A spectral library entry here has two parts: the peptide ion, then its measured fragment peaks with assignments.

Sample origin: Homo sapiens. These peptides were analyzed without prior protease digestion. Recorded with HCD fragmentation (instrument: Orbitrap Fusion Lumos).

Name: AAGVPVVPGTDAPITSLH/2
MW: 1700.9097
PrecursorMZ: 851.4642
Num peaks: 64
110.071 51 H immonium
115.087 60 a2
120.081 111
126.055 50
127.086 69
129.102 261
136.076 70
143.081 47 b2
155.081 100
156.076 76 y1
169.133 96
171.076 62
173.092 49
178.217 110
179.978 46
185.165 47
186.087 57
197.128 381
199.057 44
200.103 208 b3
204.086 75
216.097 57
226.118 58
228.135 53 int AGV
229.626 45
231.097 49
245.076 50
252.095 45
271.176 215 a4
284.161 53
284.196 75
296.196 170 int VPV
299.172 120 b4
329.927 48
336.257 52
367.094 57
371.156 57 int PGTD
397.281 50
438.270 57
464.130 54
474.240 59
495.292 144 b6
527.987 64
534.245 58
551.359 60
554.786 95 y11²⁺
604.320 57 y12²⁺
652.332 61
667.379 125 y6
684.316 52
709.385 66
738.414 81 y7
752.372 57
796.790 71
807.330 63
833.206 82
914.957 62
1011.508 93 y10
1068.518 74
1108.562 999 y11
1207.631 101 y12
1292.606 75
1403.745 283 y14
1408.182 68
ID confidence: 99%

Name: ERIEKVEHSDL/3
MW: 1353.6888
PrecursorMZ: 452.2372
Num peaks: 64
110.071 438 H immonium
120.081 293
129.102 772
132.102 336 y1
136.076 100
178.216 126
184.144 87
201.123 143
203.066 199 int SD
226.119 103
240.134 126
247.129 169 y2
249.098 110 int EH-H2O
267.109 233 int EH
269.125 148 b2-NH3
286.151 155 b2
328.125 92
340.125 119 int HSD
341.185 139
341.230 84
364.194 105
364.226 189
366.177 92 int VEH
369.220 142 b6-H2O²⁺
378.223 146 b6²⁺
380.540 118
384.544 110
388.738 107
396.531 126
399.162 85
399.236 131 b3
402.535 392
408.539 892
410.579 192
412.267 149
414.542 141
431.911 239
446.232 183 parent-H2O³⁺
469.167 180 int EHSD
471.220 127 y4
483.304 101
488.272 111
497.278 381
500.210 83
500.283 165 a4
502.269 187 b8-H2O²⁺
502.765 137 b8-NH3²⁺
510.268 113 b4-H2O
511.275 963 b8²⁺
528.278 417 b4
540.793 127
543.633 87
545.304 128
545.786 208 b9-H2O²⁺
554.790 229 b9²⁺
568.235 169
603.299 377 b10-H2O²⁺
612.305 999 b10²⁺
621.310 247
656.374 385 b5
681.324 83 y6-H2O
699.329 156 y6
737.426 93 b6-H2O
884.479 186 b7
ID confidence: 99%

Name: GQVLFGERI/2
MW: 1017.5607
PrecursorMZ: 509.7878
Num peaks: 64
110.071 39
120.081 194 F immonium
129.066 55
129.102 91
132.102 58 y1
136.076 141
141.066 44
152.034 47
166.086 185
169.061 269 b2-NH3
169.133 45
185.165 69 int VL-CO
186.087 852 b2
193.049 145
197.128 51
213.160 49 int VL
235.144 287
237.076 28
240.134 56
249.160 23
254.150 29
263.139 350
268.129 32 b3-NH3
269.128 24
285.156 338 b3
288.203 48 y2
297.124 41
315.134 49
321.700 105
353.218 47
361.182 33
377.191 66
378.742 24
387.202 24
398.239 35 b4
402.176 56
403.181 70
412.728 26
474.267 329 y4
492.177 29
500.289 24
545.340 28
603.322 28 y5-H2O
604.311 33 y5-NH3
614.386 30
621.335 999 y5
628.328 34
642.393 802
655.320 126
656.323 225
716.405 23 y6-H2O
720.409 44
734.419 975 y6
743.477 47
753.376 24
755.388 28
755.477 190
775.448 22
824.449 37
833.488 653 y7
852.442 97
887.476 23 b8
890.544 87
918.540 54
ID confidence: 99%

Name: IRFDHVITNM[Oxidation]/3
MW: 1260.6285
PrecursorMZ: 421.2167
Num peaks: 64
110.071 231 H immonium
120.081 90 F immonium
129.102 40
136.039 46
136.076 72
149.027 31
166.053 116 y1
175.119 39
181.061 25
182.045 268
185.165 32 int VI-CO
187.144 25 int IT-CO
197.128 33 int IT-H2O
199.071 65
213.160 26 int VI
215.139 40 int IT
239.150 173
253.166 39 b2-NH3
256.093 40
256.177 111
263.070 24 y2-NH3
274.103 23
274.187 402
282.108 27
285.173 21
300.118 62
305.161 53
312.156 21
312.175 26
313.637 70
313.717 32
321.179 450
325.168 30
327.635 44
335.177 638 b5²⁺
355.657 21
370.713 179
375.707 31 b6-H2O²⁺
382.202 32
384.711 576 b6²⁺
388.205 84
394.208 235
395.193 51
404.229 49
413.203 30
427.256 81
434.287 26
439.844 50
441.253 138 b7²⁺
460.303 21
482.772 277 b8-H2O²⁺
491.777 85 b8²⁺
494.261 23
517.206 49
532.288 323 b4
540.285 49 b9-NH3²⁺
549.290 167
641.352 21 a5
651.337 56 b5-H2O
652.330 24
669.347 999 b5
740.420 94 a6
768.415 377 b6
881.497 31 b7
ID confidence: 99%

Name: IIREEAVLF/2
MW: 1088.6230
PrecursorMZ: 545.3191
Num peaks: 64
118.086 31
120.081 319 F immonium
129.102 44
136.076 194
150.058 34
165.055 44
166.086 349 y1
173.128 43
180.102 112
182.081 80
185.165 27 int VL-CO
188.071 66
197.128 24
199.181 31 a2
205.097 43
207.113 27
213.160 28 int VL
242.150 46
261.126 85
279.170 215 y2
281.150 41
319.140 31
329.149 25
356.703 23 b6²⁺
371.138 26
392.240 42
406.742 29
488.754 99
513.302 37
516.224 29
517.279 23
587.351 46
599.315 30
641.362 59 b5
684.403 38 a6
698.386 46
699.323 28
712.399 313 b6
716.394 97
730.412 24
736.399 27
761.307 25
783.473 274 a7
785.415 121
810.368 25
810.474 27
811.468 999 b7
825.484 41
826.464 29
829.478 238
830.374 23
840.474 71
849.483 201
863.466 23 y7
879.448 24
884.484 45
896.557 131 a8
912.517 23
924.552 399 b8
939.542 32
960.512 27
975.504 43
976.511 74
977.530 48
ID confidence: 99%

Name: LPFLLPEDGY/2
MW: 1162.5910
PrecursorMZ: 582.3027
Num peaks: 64
114.091 44
120.081 166 F immonium
132.102 58
136.062 60
136.076 659 Y immonium
165.055 433
173.128 44
178.213 39
182.072 48
182.081 897 y1
183.149 56 a2
184.073 62
193.097 216
199.107 97 int PE-CO
199.180 60 int LL-CO
201.123 40
211.143 65 b2
217.133 81 int PF-CO
227.102 250 int PE
227.175 97 int LL
229.155 66
239.102 400 y2
245.128 231 int PF
290.113 112
295.165 123
297.155 56
336.119 60 y3-H2O
342.129 278 int PED
358.212 953 b3
396.224 92
399.152 140 int PEDG
434.711 76
443.301 270 a4
443.715 99
465.164 49 y4-H2O
471.296 999 b4
498.197 75
499.231 273
508.235 58
511.251 73
512.234 53
516.208 95
517.250 40
544.203 52
556.384 355 a5
562.213 340 y5-H2O
572.768 178
573.266 218
580.224 665 y5
584.381 598 b5
625.322 59
640.309 41
658.320 104
697.388 41 int PFLLPE
723.404 44
757.389 175
766.404 40
782.760 45
810.473 79 b7
869.438 70
870.464 102
925.503 73 b8
954.531 45 a9
982.523 107 b9
ID confidence: 99%